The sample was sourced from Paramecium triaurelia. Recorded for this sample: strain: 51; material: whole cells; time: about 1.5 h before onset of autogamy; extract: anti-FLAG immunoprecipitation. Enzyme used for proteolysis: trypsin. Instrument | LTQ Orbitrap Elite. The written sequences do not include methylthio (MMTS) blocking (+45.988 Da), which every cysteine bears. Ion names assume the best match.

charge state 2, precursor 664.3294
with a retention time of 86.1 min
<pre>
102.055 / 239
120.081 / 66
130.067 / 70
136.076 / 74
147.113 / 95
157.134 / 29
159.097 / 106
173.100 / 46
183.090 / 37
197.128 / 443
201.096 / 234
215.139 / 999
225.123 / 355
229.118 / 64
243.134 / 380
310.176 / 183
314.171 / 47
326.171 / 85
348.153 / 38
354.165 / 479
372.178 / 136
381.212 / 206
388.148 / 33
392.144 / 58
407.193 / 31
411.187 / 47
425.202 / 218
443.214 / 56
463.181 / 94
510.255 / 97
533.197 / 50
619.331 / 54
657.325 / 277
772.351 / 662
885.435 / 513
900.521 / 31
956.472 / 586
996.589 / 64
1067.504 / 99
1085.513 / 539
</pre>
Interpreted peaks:
102.055,a1
120.081,immonium F
136.076,immonium Y
147.113,y1
215.139,a2
225.123,b2-18
229.118,internal-LD
243.134,b2
310.176,y2
314.171,internal-LEA
348.153,internal-FEA
354.165,b3-18
372.178,b3
381.212,y3
392.144,internal-DFE
425.202,b4-18
443.214,b4
463.181,internal-DFEA
510.255,y4
657.325,y5
772.351,y6
885.435,y7
956.472,y8
1067.504,y9-18
1085.513,y9
Hits:
1. ELEALDFEAYK | probable
Chemical formula: C61H90N12O21
Cleavages seen: 9 of 10
Protein: Uncharacterized protein (POCTA_138.1.T0190133, A0A8S1SZ41)
Protein positions: 198-208
Precursor neutral mass: 1326.644 Da
Residues the ladder does not order: E1-L2